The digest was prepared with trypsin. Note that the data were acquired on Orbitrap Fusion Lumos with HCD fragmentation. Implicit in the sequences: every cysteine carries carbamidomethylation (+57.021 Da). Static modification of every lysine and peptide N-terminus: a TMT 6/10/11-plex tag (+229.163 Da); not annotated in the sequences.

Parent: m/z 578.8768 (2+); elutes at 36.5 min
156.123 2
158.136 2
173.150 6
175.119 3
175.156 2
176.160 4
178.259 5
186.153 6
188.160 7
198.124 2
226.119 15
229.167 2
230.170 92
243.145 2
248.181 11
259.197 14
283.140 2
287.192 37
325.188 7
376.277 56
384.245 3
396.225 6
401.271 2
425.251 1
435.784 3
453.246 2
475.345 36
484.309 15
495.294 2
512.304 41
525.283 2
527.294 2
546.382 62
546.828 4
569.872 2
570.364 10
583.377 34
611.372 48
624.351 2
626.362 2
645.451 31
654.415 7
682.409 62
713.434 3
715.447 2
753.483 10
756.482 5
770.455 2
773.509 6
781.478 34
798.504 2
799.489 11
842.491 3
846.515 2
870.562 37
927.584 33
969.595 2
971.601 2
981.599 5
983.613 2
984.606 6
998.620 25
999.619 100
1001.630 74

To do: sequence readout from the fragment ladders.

The precursor appears at m/z 578.8768 with charge 2+; its neutral mass is 1155.739 Da.

From the C-terminus, the y series, with water plus one proton (19.018) as its origin:
y1 376.277: +357.259 = K(+229.16)
y2 475.345: +99.068 = V
y3 546.382: +71.037 = A
y4 645.451: +99.069 = V
y5 773.509: +128.058 = Q
y6 870.562: +97.053 = P
The whole peptide (MH+) lies 286.18 above the last y ion, matching G with the terminal +229.16

The b-ion series, read from the N-terminus, with a start of 1.007 (one proton):
b1 287.192: +286.185 = G with the terminal +229.16
b2 384.245: +97.053 = P
b3 512.304: +128.059 = Q
b4 611.372: +99.068 = V
b5 682.409: +71.037 = A
b6 781.478: +99.069 = V
(MH+ - H2O) less the final b ion: 357.26 = K(+229.16)

The peptide assignment is GPQVAVK, for which the calculated mass is 1155.738 Da.

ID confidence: 99%
Matched peaks: int PQ-CO at 198.12, int PQ at 226.12, whole tag at 230.17, a1 at 259.20, b1 at 287.19, int PQV at 325.19, y1 at 376.28, b2 at 384.25, int PQVA at 396.23, y6++ at 435.78, y2 at 475.35, a3 at 484.31, int PQVAV at 495.29, b3 at 512.30, y3 at 546.38, prec-H2O++ at 569.87, prec-NH3++ at 570.36, a4 at 583.38, b4 at 611.37, y4 at 645.45, a5 at 654.42, b5 at 682.41, a6 at 753.48, y5-NH3 at 756.48, y5 at 773.51, b6 at 781.48, y6 at 870.56